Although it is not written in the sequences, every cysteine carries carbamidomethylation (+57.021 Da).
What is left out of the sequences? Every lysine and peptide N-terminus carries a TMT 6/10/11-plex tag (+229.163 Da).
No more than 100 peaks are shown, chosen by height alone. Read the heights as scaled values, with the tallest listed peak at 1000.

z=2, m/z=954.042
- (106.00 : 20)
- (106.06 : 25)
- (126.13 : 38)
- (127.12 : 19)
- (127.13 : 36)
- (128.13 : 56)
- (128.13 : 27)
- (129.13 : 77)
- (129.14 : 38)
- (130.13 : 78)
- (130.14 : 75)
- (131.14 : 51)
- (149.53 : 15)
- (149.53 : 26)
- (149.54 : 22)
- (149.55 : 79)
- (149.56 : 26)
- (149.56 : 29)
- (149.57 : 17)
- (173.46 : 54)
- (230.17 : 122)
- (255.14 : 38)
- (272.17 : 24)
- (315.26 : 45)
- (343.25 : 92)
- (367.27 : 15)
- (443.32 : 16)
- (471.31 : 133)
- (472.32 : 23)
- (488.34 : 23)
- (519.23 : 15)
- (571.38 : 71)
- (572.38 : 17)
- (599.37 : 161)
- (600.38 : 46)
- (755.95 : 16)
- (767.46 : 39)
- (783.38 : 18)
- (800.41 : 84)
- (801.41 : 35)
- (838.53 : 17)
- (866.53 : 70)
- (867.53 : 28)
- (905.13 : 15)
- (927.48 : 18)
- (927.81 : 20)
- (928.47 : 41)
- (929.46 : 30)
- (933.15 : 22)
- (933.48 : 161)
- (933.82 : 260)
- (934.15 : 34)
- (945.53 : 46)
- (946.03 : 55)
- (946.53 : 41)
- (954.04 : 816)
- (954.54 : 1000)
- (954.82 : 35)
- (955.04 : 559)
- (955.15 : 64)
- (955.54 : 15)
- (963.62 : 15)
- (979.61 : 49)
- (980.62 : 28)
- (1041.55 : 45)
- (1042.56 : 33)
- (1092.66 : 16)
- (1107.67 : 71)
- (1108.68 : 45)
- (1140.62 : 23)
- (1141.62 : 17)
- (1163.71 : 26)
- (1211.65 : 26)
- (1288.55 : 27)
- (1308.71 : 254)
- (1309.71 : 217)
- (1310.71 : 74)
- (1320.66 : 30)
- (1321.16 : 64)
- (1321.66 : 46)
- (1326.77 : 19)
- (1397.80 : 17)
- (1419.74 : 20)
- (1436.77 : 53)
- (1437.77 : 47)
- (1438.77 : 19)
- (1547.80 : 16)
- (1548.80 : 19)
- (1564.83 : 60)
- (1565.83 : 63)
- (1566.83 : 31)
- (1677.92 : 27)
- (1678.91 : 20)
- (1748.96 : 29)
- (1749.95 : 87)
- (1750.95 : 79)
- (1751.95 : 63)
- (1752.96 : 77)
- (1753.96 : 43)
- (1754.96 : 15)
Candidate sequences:
1. LQQPAVLQPLASCPR: near certain
Modifications: only the fixed ones
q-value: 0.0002
Organism: Homo sapiens
Explained peaks: [(126.13, "tag reporter"), (127.12, "tag reporter"), (127.13, "tag reporter"), (128.13, "tag reporter"), (128.13, "tag reporter"), (129.13, "tag reporter"), (129.14, "tag reporter"), (130.13, "tag reporter"), (130.14, "tag reporter"), (131.14, "tag reporter"), (230.17, "intact tag"), (255.14, "y2-NH3"), (272.17, "y2"), (315.26, "a1"), (343.25, "b1"), (443.32, "a2"), (471.31, "b2"), (472.32, "b2 isotope"), (519.23, "y4"), (571.38, "a3"), (572.38, "a3 isotope"), (599.37, "b3"), (600.38, "b3 isotope"), (767.46, "b5"), (783.38, "y7-NH3"), (800.41, "y7"), (801.41, "y7 isotope"), (838.53, "a6"), (866.53, "b6"), (867.53, "b6 isotope"), (928.47, "y8"), (945.53, "p-NH3++"), (946.03, "p-NH3++ isotope"), (946.53, "p-NH3++ 2nd isotope"), (954.04, "p++"), (954.54, "p++ isotope"), (955.04, "p++ 2nd isotope"), (955.54, "p++ 3rd isotope"), (979.61, "b7"), (980.62, "b7 isotope"), (1041.55, "y9"), (1042.56, "y9 isotope"), (1107.67, "b8"), (1108.68, "b8 isotope"), (1140.62, "y10"), (1141.62, "y10 isotope"), (1211.65, "y11"), (1308.71, "y12"), (1309.71, "y12 isotope"), (1310.71, "y12 2nd isotope"), (1419.74, "y13-NH3"), (1436.77, "y13"), (1437.77, "y13 isotope"), (1438.77, "y13 2nd isotope"), (1547.80, "y14-NH3"), (1548.80, "y14-NH3 isotope"), (1564.83, "y14"), (1565.83, "y14 isotope"), (1566.83, "y14 2nd isotope")]

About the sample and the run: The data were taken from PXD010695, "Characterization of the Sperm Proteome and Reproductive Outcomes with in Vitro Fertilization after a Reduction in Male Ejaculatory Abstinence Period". Species: Homo sapiens. Experimental condition: material: sperm from semen; clinical group: normal. Proteolytic enzyme: trypsin. Peptides were fragmented with HCD and the spectra were recorded on Orbitrap Fusion.